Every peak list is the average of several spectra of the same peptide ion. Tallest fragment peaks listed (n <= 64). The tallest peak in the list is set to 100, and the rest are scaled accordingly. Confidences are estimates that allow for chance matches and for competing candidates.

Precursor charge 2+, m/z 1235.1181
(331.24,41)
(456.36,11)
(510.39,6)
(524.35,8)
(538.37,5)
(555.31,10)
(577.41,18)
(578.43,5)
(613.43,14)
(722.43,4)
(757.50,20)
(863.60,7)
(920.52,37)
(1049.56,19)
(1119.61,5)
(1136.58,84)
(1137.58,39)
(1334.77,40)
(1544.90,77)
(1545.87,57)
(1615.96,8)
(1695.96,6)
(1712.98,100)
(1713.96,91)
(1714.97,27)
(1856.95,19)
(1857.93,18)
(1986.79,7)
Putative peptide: DAILAEGSPAPIVVSEGANTMDVGR [0.90]
Mods: none
Calculated mass: 2468.2217 Da
Matched intensity: 91%
Assignments:
* 331.24 = y3
* 456.36 = a5
* 577.41 = y5
* 578.43 = y5 13C
* 613.43 = b6
* 757.50 = b8
* 863.60 = y8
* 920.52 = y9
* 1049.56 = y10
* 1119.61 = y11-NH3
* 1136.58 = y11
* 1137.58 = y11 13C
* 1334.77 = y13
* 1544.90 = y15
* 1545.87 = y15 13C
* 1615.96 = y16
* 1695.96 = y17-NH3
* 1712.98 = y17
* 1713.96 = y17 13C
* 1856.95 = y19
* 1857.93 = y19 13C

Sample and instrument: The sample originates from Zea mays. Dissociation method: HCD. MS2 resolution: low (0.5 m/z tolerance).